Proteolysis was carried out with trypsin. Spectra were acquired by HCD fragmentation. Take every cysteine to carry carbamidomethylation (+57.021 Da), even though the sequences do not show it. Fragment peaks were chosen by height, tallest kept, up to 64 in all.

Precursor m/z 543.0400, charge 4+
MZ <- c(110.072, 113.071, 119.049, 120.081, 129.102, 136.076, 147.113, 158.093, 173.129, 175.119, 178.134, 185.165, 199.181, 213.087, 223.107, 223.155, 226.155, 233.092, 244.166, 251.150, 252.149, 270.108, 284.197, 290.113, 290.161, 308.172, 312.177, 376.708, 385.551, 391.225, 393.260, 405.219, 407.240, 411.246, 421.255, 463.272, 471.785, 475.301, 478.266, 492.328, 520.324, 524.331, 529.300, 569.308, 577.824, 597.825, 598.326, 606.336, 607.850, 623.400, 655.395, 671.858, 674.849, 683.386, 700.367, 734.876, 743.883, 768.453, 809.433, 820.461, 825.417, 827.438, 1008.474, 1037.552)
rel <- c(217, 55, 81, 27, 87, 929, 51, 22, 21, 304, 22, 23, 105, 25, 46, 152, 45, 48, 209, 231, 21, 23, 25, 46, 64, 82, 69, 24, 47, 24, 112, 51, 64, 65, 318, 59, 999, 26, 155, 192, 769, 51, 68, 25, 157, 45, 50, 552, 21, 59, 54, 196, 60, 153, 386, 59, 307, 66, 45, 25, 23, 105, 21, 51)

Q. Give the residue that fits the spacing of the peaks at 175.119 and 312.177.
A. With a residue mass of 137.059, histidine (H) matches the gap of 137.058.

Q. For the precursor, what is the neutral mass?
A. By the relation M = (m/z − 1.00728) × 4, M is 2168.131 Da.

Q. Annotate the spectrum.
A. 175.119 (y1), 312.177 (y2), 411.246 (y3), 524.331 (y4), 623.400 (y5), 471.785 (y7++), 529.300 (y8++), 577.824 (y9++), 385.551 (y9+++), 606.336 (y10++), 671.858 (y11++), 700.367 (y12++), 743.883 (y13++), 825.417 (y14++), 251.150 (b2), 308.172 (b3), 421.255 (b4), 520.324 (b5), 683.386 (b6), 827.438 (b8), 158.093 (y1-NH3), 463.272 (y7-NH3++), 569.308 (y9-NH3++), 597.825 (y10-NH3++), 734.876 (y13-H2O++), 290.161 (b3-H2O), 376.708 (b7-H2O++), 809.433 (b8-H2O), 405.219 (b8-H2O++), 223.155 (a2), 393.260 (a4), 492.328 (a5), 655.395 (a6), 213.087 (int PD), 270.108 (int GPD), 284.197 (int IGL), 110.072 (immonium H), 136.076 (immonium Y), 598.326 (y10-NH3++ isotope)

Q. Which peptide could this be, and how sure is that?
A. {"HIGLVYSGMGPDYRVLVHR": "99%"}

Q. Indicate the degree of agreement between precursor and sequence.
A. We calculate m/z 543.0401, so the error is -0.2 ppm.

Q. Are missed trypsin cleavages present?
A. Count: 1. Location: after R14.

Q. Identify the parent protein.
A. Proteasome subunit alpha type-2 (PSMA2, P25787), residues 71 to 89.

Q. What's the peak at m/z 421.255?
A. Assignment for m/z 421.255: b4, i.e. the first 4 residues (HIGL), charge 1+.